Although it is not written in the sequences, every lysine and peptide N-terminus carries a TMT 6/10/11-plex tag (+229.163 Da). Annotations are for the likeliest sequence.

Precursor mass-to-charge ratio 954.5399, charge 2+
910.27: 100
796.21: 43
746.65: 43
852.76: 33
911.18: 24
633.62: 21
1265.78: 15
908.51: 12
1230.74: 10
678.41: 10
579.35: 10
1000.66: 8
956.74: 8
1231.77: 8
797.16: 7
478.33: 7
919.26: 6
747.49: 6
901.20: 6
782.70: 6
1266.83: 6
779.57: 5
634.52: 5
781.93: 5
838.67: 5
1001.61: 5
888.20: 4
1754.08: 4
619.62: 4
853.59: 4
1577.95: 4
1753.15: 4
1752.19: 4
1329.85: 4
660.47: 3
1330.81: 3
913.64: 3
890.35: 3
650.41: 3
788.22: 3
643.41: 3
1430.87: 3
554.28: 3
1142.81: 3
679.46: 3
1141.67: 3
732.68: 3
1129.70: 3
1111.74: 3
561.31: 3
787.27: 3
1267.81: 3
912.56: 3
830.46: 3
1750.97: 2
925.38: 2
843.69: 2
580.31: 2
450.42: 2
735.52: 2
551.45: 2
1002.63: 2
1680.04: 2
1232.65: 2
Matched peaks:
* 643.41 = y6
* 1000.66 = y7
* 1129.70 = y8
* 1230.74 = y9
* 1329.85 = y10
* 1430.87 = y11
* 1577.95 = y12
* 478.33 = b2
* 579.35 = b3
* 678.41 = b4
* 779.57 = b5
* 908.51 = b6
* 1265.78 = b7
* 633.62 = b7(2+)
* 746.65 = b9(2+)
* 796.21 = b10(2+)
* 852.76 = b11(2+)
* 910.27 = b12(2+)
* 1111.74 = y8-H2O
* 561.31 = b3-H2O
* 660.47 = b4-H2O
* 450.42 = a2
* 551.45 = a3
* 650.41 = a4
* 580.31 = b3 M+1
* 679.46 = b4 M+1
* 1001.61 = y7 M+1
* 1231.77 = y9 M+1
* 1266.83 = b7 M+1
* 1330.81 = y10 M+1
Proposed sequence: TFTVTEKPEVIDA
Assignment confidence: near certain, 99%
Precursor error: -0.3 ppm; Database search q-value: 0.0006; Precursor neutral mass: 1907.065 Da; Cleavage: one end was not made by the enzyme

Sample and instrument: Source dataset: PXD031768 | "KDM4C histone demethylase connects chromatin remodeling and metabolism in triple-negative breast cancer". Sample source (organism): Homo sapiens. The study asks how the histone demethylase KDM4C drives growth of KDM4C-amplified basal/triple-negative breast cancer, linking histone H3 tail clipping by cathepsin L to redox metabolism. Recorded for this sample: extract: KDM4C chromatin immunoprecipitation (RIME). Cleavage enzyme: trypsin. MS instrument: LTQ Orbitrap Velos | fragmentation: CID. The fragment scans are low resolution (about ±0.5 m/z).